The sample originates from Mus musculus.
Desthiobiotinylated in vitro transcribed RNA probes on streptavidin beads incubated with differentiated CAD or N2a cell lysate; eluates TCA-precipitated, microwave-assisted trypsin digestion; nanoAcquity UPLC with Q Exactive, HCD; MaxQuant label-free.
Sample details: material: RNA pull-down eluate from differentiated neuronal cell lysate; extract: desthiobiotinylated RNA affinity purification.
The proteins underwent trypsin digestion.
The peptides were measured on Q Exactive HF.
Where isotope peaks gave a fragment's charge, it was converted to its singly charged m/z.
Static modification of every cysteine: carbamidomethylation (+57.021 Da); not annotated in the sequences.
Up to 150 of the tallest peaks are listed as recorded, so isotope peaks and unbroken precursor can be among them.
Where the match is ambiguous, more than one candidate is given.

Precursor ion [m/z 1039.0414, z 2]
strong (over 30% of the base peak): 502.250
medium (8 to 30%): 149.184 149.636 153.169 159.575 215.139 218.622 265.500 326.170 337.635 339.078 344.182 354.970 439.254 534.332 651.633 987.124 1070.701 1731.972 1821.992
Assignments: 502.250 y4 | 344.182 b3 | 326.170 b3-H2O | 439.254 b4-H2O | 215.139 a2
Best hit: EITLLM(ox)QTLNTLSTPEEK
P(correct): 0.60
Competing matches: another sequence or form - 0.40